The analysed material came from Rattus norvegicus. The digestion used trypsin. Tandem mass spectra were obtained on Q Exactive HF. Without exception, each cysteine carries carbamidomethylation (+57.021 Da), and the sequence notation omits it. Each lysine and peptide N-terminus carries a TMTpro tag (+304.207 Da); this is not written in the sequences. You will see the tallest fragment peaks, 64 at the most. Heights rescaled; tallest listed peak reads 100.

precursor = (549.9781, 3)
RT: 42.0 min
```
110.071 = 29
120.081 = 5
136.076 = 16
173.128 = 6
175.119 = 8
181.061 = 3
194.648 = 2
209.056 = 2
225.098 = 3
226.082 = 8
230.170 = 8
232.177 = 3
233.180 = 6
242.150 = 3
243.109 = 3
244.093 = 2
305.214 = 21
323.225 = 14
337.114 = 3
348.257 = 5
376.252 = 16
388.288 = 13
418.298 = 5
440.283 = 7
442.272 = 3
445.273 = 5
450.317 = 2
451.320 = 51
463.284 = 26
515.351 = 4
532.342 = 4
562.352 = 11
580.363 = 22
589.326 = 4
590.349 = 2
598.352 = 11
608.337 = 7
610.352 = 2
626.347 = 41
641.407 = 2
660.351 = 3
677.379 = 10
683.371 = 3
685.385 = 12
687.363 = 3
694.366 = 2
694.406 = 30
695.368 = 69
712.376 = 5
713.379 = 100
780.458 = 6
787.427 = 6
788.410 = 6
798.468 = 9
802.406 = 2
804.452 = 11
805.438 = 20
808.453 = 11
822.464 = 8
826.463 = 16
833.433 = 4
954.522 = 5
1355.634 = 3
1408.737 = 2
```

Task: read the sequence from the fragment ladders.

The precursor is at m/z 549.9781, its charge is 3+, and its neutral mass is 1646.912 Da.

Reading from the C-terminal end, the y series starts at water plus a proton (19.018):
y1 451.320: +432.302 = K(+304.21)
y2 580.363: +129.043 = E
y3 694.406: +114.043 = N
y4 822.464: +128.058 = Q
Interval from the last y ion to the full peptide (MH+): 825.46 = a gap (residues unknown)

The b ladder begins at 1.007 (a proton) and is read from the N-terminus:
b1 376.252: +375.245 = A with the terminal +304.21
b2 463.284: +87.032 = S
b3 626.347: +163.063 = Y
b4 713.379: +87.032 = S
b5 826.463: +113.084 = L/I
b6 954.522: +128.059 = Q
Final b -> MH+ less water: 675.39 = a gap (residues unknown)

The matched sequence, ASYSIQNEK, has a theoretical mass of 1646.912 Da. The mass differences alone cannot distinguish L from I.

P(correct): 0.99
Annotated peaks: Imm-Y 136.076; internal-NE-H2O 226.082; internal-IQ 242.150; internal-QN 243.109; internal-NE 244.093; whole tag 305.214; a1 348.257; b1 376.252; b2-H2O 445.273; y1 451.320; b2 463.284; y2-H2O 562.352; y2 580.363; a3 598.352; b3-H2O 608.337; b3 626.347; y3-NH3 677.379; a4 685.385; y3 694.406; b4-H2O 695.368; b4 713.379; a5 798.468; y4-H2O 804.452; y4-NH3 805.438; b5-H2O 808.453; y4 822.464; b5 826.463; b6 954.522